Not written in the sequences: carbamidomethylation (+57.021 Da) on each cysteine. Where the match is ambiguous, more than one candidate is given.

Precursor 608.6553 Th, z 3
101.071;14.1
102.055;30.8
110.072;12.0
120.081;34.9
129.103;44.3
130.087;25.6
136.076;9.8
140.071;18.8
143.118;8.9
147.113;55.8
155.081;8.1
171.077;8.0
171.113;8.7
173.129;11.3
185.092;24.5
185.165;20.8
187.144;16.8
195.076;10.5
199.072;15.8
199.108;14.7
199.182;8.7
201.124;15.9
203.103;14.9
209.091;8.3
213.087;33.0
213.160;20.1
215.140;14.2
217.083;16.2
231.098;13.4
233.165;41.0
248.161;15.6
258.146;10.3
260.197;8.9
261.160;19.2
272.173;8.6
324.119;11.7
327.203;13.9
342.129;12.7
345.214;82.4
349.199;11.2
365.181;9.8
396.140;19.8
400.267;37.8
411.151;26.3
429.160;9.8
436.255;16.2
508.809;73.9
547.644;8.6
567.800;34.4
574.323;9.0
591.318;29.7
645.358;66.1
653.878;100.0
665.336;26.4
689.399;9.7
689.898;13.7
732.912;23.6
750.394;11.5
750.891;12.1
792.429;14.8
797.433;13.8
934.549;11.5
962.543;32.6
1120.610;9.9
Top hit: ETESAPGSPRAVTPVPTK [90%]
Calculated mass: 1822.9425 Da; Share of listed intensity explained: 37%; Organism: Homo sapiens; Residues whose order the peaks leave open: E1-T2, P6-V15
Explained peaks: 653.88 y13++ | 345.21 y3 | 147.11 y1 | 129.10 y1-H2O | 213.09 b2-H2O | 102.06 a1 | 130.09 y1-NH3 | 732.91 y15++ | 248.16 y2 | 203.10 a2 | 327.20 y3-H2O | 797.43 y16++ | 689.90 y14++ isotope | 231.10 b2 | 342.13 b3-H2O | 429.16 b4-H2O | 689.40 y14++

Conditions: Biological source: Homo sapiens. Recorded for this sample: method: Q Exactive, LC-MS/MS. Proteins were cut into peptides with trypsin. The fragmentation method was HCD.